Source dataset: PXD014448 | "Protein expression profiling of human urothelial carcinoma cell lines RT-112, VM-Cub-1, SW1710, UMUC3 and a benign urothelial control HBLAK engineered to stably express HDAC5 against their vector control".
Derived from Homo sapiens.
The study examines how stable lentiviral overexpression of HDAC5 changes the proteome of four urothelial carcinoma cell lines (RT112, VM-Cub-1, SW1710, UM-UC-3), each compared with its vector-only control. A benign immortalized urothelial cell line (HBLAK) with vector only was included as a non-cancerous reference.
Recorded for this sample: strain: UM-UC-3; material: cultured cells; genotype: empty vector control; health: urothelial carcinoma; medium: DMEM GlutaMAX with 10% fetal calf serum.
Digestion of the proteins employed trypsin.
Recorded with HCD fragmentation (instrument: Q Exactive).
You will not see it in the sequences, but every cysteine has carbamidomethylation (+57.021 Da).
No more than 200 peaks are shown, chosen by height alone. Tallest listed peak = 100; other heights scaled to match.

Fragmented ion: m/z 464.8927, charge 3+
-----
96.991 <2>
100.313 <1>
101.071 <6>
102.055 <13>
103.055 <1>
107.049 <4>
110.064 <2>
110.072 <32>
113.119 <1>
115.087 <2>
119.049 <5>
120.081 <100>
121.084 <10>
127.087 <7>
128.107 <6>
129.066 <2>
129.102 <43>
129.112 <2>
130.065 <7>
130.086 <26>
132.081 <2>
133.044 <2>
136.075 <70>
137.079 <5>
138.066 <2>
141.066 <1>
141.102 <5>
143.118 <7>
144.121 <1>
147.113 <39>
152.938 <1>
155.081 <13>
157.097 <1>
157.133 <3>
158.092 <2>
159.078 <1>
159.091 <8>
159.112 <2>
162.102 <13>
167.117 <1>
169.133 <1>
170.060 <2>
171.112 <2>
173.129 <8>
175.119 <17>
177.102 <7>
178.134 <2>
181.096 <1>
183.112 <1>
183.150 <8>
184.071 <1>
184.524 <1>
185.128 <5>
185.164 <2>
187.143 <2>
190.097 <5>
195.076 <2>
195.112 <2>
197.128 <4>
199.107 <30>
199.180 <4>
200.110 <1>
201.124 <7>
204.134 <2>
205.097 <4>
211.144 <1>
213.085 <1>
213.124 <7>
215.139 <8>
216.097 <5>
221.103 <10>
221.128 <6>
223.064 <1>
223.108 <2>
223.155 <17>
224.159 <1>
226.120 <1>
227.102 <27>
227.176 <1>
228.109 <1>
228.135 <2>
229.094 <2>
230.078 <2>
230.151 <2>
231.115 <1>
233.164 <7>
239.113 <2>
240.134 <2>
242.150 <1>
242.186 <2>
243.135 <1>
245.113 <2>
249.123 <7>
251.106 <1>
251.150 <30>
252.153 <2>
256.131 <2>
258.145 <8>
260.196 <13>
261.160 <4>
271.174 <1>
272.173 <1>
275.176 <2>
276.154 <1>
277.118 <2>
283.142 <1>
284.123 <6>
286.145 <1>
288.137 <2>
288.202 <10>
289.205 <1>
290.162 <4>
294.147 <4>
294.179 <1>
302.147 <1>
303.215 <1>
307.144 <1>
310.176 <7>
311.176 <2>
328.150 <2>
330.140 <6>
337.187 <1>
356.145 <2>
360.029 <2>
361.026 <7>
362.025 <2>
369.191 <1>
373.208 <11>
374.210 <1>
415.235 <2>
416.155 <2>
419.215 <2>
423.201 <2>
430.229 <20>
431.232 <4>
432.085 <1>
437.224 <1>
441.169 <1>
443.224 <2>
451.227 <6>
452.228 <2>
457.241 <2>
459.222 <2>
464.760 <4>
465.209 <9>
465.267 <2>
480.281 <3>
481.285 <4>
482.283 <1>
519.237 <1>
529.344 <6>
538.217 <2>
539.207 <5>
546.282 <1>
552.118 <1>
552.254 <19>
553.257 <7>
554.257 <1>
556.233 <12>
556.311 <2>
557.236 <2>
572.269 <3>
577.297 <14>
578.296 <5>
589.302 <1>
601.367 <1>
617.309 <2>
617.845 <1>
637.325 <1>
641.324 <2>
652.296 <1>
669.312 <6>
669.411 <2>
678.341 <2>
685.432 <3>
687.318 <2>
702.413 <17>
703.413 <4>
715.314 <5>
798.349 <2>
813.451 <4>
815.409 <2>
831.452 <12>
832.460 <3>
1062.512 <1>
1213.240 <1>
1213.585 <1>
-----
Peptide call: HLWDYTFGPEK
Reliability: 99%
Mods: none
Molecular formula: C67H89N15O18
Bonds covered: 9 of 10
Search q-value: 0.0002
From protein: Actin-related protein 2 (ACTR2, P61160)
Location: 87-97
Species: Homo sapiens
Precursor neutral mass: 1391.656 Da
Stretches of unproven order: H1-L2
Peak annotations:
147.11 y1
276.15 y2
373.21 y3
430.23 y4
577.30 y5
678.34 y6
251.15 b2
437.22 b3
552.25 b4
715.31 b5
129.10 y1-H2O
130.09 y1-NH3
258.15 y2-H2O
419.22 b3-H2O
798.35 b6-H2O
223.16 a2
127.09 internal GP-CO
155.08 internal GP
177.10 internal FG-CO
199.11 internal PE-CO
205.10 internal FG
221.13 internal TF-CO
227.10 internal PE
249.12 internal TF
284.12 internal GPE
302.15 internal FGP
102.06 immonium E
110.07 immonium H
120.08 immonium F
136.08 immonium Y
159.09 immonium W
121.08 immonium F isotope
137.08 immonium Y isotope
200.11 internal PE-CO isotope
224.16 a2 isotope
252.15 b2 isotope
374.21 y3 isotope
431.23 y4 isotope
553.26 b4 isotope
554.26 b4 2nd isotope
578.30 y5 isotope